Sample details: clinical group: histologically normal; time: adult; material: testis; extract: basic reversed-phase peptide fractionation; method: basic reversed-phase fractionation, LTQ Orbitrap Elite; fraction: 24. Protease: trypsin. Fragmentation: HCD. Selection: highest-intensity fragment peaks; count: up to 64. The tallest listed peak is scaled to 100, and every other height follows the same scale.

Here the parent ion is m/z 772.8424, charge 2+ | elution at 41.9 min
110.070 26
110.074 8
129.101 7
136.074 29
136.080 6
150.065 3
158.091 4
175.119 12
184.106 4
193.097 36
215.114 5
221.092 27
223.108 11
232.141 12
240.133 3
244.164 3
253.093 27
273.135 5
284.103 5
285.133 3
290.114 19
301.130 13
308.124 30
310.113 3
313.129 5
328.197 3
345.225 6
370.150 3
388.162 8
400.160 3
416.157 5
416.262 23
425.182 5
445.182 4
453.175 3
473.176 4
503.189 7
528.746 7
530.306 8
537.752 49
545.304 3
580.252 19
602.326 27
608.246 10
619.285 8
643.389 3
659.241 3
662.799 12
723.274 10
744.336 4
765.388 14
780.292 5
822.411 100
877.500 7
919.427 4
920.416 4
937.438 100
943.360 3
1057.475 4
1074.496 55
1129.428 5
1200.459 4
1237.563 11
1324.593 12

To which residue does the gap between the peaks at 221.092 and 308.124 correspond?
With a residue mass of 87.032, serine (S) matches the gap of 87.032.

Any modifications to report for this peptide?
No, nothing to report.

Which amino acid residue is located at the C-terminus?
Arginine, written R.

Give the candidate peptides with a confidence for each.
GYSYHDGYGEALGR - almost certain, 99%

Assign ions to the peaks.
[(110.070, "H immonium"), (136.074, "Y immonium"), (158.091, "y1-NH3"), (175.119, "y1"), (193.097, "a2"), (215.114, "y2-NH3"), (221.092, "b2"), (232.141, "y2"), (253.093, "int(HD)"), (273.135, "int(YH-CO)"), (290.114, "b3-H2O"), (301.130, "int(YH)"), (308.124, "b3"), (310.113, "int(HDG)"), (328.197, "y3-NH3"), (345.225, "y3"), (370.150, "int(SYH-H2O)"), (388.162, "int(SYH)"), (416.157, "int(YHD)"), (416.262, "y4"), (453.175, "b4-H2O"), (473.176, "int(YHDG)"), (503.189, "int(SYHD)"), (528.746, "y10-H2O 2+"), (537.752, "y10 2+"), (545.304, "y5"), (580.252, "a5"), (602.326, "y6"), (608.246, "b5"), (619.285, "y11 2+"), (662.799, "y12 2+"), (723.274, "b6"), (744.336, "y13 2+"), (765.388, "y7"), (780.292, "b7"), (822.411, "y8"), (919.427, "y9-H2O"), (920.416, "y9-NH3"), (937.438, "y9"), (943.360, "b8"), (1057.475, "y10-NH3"), (1074.496, "y10"), (1129.428, "b10"), (1200.459, "b11"), (1237.563, "y11"), (1324.593, "y12")]

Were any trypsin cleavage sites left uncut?
Zero missed sites.

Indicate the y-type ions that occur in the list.
y1, y2, y3, y4, y5, y6, y7, y8, y9, y10, y11, y12 and y13.

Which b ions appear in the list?
b2, b3, b5, b6, b7, b8, b10 and b11.

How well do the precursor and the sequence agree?
The calculated m/z equals 772.8419; accordingly, the error equals +0.7 ppm.